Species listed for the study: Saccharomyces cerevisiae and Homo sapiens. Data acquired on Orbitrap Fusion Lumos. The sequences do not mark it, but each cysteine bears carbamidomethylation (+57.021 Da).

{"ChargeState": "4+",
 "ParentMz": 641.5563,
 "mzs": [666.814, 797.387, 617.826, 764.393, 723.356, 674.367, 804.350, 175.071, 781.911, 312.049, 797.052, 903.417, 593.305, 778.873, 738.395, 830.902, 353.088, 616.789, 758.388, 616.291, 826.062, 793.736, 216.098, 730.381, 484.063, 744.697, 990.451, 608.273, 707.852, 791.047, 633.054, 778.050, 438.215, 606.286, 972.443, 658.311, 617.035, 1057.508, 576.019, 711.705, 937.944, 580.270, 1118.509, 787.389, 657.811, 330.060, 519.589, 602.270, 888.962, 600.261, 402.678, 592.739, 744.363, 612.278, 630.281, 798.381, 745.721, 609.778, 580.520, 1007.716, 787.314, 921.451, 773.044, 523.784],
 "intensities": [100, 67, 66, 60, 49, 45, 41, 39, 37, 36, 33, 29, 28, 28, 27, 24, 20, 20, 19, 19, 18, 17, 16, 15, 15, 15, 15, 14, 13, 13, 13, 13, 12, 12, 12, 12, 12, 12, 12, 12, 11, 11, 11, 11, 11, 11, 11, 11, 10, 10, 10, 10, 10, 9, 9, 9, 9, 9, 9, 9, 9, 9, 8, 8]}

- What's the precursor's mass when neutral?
  It is 2562.196 Da, since (m/z − 1.00728) × 4 gives that value.

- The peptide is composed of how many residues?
  Residues: 23.

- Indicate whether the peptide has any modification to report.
  Yes, specifically phosphorylation on S19.

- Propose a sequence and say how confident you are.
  {"SSGTNNKDVSQITSSPKKS[Phospho]FQDK": "highly likely, 95%"}

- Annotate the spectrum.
  y8 1057.508; y12(2+) 723.356; y13(2+) 787.389; y14(2+) 830.902; y16(2+) 937.944; y19(3+) 744.363; y20(3+) 778.050; y21(3+) 797.052; y22(3+) 826.062; b2 175.071; b8 804.350; b8(2+) 402.678; b9 903.417; b10 990.451; b11 1118.509; y5-98 606.286; y9-98(2+) 523.784; y11-98(2+) 617.826; y12-98(2+) 674.367; y13-98(2+) 738.395; y13-17(2+) 778.873; y14-98(2+) 781.911; y16-98(2+) 888.962; b10-18 972.443; b13-17(2+) 658.311; internal-TN 216.098; y19(3+) isotope 744.697; y21(3+) isotope 797.387

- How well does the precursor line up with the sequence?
  The m/z calculates to 641.5563, so the error is -0.1 ppm.

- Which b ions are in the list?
  b2, b8, b9, b10 and b11.